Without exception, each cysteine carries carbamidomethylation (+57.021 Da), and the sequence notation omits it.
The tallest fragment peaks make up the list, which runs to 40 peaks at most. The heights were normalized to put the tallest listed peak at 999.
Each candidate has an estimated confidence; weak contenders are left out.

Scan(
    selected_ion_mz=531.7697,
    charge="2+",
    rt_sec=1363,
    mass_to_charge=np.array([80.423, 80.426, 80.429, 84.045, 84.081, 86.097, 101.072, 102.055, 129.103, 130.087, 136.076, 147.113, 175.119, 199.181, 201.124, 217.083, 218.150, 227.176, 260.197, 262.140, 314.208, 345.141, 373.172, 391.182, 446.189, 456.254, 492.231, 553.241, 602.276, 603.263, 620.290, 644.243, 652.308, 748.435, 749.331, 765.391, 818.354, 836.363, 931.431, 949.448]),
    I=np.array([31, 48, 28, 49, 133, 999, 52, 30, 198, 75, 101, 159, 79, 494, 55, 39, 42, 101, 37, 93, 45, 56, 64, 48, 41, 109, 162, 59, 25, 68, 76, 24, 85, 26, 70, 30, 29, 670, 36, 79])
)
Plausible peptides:
* LLSEQTEDK - high, 99%
Molecular formula: C44H75N11O19
Calculated monoisotopic mass: 1061.5241 Da
Mass error: +0.7 ppm
From protein: Uncharacterized protein (TPHV1_160051, A0A0B7GW99)
Neutral mass: 1061.525 Da
Peak annotations:
immonium E-H2O	84.045
immonium K-NH3	84.081
immonium L/I	86.097
immonium Q	101.072
immonium E	102.055
y1-H2O	129.103
y1-NH3	130.087
y1	147.113
a2	199.181
int. LS	201.124
int. SE	217.083
b2	227.176
y2	262.140
b3	314.208
int. SEQ	345.141
y3-H2O	373.172
y3	391.182
int. SEQT	446.189
y4	492.231
y5-H2O	602.276
y5-NH3	603.263
y5	620.290
y6	749.331
y7-H2O	818.354
y7	836.363
y8-H2O	931.431
y8	949.448

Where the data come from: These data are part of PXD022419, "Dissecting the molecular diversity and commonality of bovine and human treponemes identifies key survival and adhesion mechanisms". Sample conditions: organism: Treponema phagedenis; material: cell pellet. The peptides come from proteins digested with trypsin. Measured on Q Exactive.